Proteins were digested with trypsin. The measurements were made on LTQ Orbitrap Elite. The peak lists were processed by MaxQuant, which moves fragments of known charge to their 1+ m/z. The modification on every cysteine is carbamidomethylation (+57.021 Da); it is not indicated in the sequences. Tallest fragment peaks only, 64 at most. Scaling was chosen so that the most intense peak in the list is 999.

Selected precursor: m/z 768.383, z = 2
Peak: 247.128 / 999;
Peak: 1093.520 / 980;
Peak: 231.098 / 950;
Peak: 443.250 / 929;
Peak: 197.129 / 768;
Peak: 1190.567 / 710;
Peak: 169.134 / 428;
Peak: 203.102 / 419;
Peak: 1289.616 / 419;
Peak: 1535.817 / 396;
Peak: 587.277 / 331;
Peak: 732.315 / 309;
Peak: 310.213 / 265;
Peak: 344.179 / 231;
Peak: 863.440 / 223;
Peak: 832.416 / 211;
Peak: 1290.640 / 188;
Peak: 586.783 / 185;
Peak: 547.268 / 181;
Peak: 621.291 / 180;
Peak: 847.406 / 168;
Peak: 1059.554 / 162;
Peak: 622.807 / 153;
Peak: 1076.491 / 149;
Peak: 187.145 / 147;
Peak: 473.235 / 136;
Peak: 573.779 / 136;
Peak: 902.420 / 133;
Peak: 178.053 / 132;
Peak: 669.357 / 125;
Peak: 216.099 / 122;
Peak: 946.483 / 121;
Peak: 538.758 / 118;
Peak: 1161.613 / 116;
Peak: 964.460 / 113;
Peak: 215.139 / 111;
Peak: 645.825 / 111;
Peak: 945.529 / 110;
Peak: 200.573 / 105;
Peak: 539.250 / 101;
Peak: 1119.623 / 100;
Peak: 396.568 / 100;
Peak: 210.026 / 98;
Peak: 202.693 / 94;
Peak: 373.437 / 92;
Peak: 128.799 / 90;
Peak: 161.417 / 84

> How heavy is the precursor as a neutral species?
The m/z less the proton mass (1.00728), all multiplied by 2, is 1534.751 Da.

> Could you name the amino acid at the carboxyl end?
D, that is, aspartate.

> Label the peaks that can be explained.
169.134 internal PV-CO | 197.129 internal PV | 203.102 a2 | 216.099 internal NT | 231.098 b2 | 247.128 y2 | 310.213 internal PVL | 344.179 b3 | 443.250 y4 | 473.235 internal KNTE | 538.758 b9-NH3²⁺ | 547.268 b9²⁺ | 586.783 b10-H2O²⁺ | 587.277 b10-NH3²⁺ | 621.291 b5 | 863.440 b7 | 964.460 b8 | 1076.491 b9-NH3 | 1093.520 b9 | 1190.567 b10 | 1289.616 b11

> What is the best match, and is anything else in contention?
TELNYKNTEPVLD (very strong, 99%)

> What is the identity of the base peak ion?
You are looking at y2 at m/z 247.128, which corresponds to the last 2 residues (LD), charge 1+.

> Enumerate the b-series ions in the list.
b2, b3, b5, b7, b8, b9, b10 and b11.

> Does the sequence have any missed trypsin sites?
1, C-terminal to K6.